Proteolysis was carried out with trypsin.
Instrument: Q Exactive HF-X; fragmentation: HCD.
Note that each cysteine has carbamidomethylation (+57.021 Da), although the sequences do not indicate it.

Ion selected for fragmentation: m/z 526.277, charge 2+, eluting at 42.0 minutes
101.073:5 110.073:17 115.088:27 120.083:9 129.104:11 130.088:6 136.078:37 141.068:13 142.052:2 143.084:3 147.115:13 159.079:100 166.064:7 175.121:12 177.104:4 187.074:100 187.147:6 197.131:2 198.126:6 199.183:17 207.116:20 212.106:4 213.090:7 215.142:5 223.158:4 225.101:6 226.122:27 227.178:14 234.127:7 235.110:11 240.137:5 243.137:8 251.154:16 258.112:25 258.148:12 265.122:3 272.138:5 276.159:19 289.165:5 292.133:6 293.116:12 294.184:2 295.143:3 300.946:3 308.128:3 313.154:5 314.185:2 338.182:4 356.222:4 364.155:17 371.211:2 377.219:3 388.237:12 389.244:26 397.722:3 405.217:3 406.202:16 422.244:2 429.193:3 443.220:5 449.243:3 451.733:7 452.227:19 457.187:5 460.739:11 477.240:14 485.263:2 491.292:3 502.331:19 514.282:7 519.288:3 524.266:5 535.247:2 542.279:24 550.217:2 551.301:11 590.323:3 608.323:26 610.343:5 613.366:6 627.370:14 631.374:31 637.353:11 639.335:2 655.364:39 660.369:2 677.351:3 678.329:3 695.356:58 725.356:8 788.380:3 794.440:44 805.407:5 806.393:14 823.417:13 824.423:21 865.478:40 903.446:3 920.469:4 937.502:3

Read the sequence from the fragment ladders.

The precursor is at m/z 526.277, its charge is 2+, and its neutral mass is 1050.539 Da.

y series, C-terminal end first, starting from the mass of water plus a proton (19.018):
y1 147.115: +128.097 = K
y2 276.159: +129.044 = E
y3 389.244: +113.085 = L/I
y4 502.331: +113.087 = L/I
y5 631.374: +129.043 = E
y6 794.440: +163.066 = Y
y7 865.478: +71.038 = A
The last y ion falls 186.07 short of MH+, which corresponds to a gap (could be W, or A + D, or E + G, in either order)

Reading the b ions from the N-terminus, with a proton (1.007) as the start:
b? 187.074: +186.067 = a gap (could be W, or A + D, or E + G, in either order)
b? 258.112: +71.038 = A
b? 550.217: +292.105 = a gap (could be E + Y, in either order)

These singly charged ions give only part of the sequence: (186.067 Da)AYELLEK. L = Leu or Ile.

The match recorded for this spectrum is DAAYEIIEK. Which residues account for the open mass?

Gap 186.067 -> DA (186.064)
Total: 1050.523 Da calculated, 1050.539 Da from the precursor.

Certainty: very strong
Peaks accounted for: 147.115 is y1, 276.159 is y2, 389.244 is y3, 502.331 is y4, 631.374 is y5, 794.440 is y6, 397.722 is y6 2+, 865.478 is y7, 187.074 is b2, 258.112 is b3, 550.217 is b5, 129.104 is y1-H2O, 130.088 is y1-NH3, 258.148 is y2-H2O, 613.366 is y5-H2O, 159.079 is a2, 356.222 is EII internal, 364.155 is AYE internal, 406.202 is YEI internal, 477.240 is AYEI internal, 519.288 is YEII internal, 136.078 is Y immonium
Probably mixed in: IHSFGLPQSGYVNR/3 at m/z 525.61, with 175.121 is y1, 251.154 is b2, 289.165 is y2, 388.237 is y3, 542.279 is b5, 551.301 is y4, 608.323 is y5, 655.364 is b6, 695.356 is y6, 823.417 is y7, 920.469 is y8